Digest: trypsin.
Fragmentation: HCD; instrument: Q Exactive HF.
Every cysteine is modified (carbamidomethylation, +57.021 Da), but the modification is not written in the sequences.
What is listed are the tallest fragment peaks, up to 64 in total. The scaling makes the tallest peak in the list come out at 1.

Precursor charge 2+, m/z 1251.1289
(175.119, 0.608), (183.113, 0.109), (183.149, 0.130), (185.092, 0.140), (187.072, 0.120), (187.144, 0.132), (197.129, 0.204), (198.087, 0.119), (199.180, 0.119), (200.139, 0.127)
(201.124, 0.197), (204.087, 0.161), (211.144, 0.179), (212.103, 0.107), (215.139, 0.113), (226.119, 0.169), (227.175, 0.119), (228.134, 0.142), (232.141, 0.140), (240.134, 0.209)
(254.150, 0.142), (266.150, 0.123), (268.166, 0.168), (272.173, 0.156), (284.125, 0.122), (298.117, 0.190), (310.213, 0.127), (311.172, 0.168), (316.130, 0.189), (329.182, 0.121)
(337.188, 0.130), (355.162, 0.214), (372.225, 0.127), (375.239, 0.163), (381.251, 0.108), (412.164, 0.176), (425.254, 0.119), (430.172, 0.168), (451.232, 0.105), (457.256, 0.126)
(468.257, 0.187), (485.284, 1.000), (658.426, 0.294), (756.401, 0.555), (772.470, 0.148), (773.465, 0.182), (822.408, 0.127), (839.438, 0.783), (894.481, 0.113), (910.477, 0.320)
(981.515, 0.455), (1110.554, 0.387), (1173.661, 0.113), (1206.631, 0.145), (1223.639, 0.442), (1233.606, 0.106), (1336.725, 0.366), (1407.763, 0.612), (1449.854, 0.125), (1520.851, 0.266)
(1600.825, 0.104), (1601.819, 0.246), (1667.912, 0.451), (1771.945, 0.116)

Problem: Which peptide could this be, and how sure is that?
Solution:
  ASGMGEDSVFIALLEAAPQEPGVGR - 99%

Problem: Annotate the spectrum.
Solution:
485.284 y5
839.438 y8
1407.763 y14
175.119 y1
981.515 y10
1667.912 y16
1223.639 y12
1110.554 y11
1336.725 y13
910.477 y9
1520.851 y15
355.162 int(PQE)
240.134 int(AAP)
468.257 y5-NH3
226.119 int(PQ)
311.172 int(PGVG)
254.150 int(PGV)
232.141 y2
822.408 y8-NH3
284.125 int(EPG)
187.072 int(GE)
198.087 b3-H2O
227.175 int(LL)
199.180 int(LL-CO)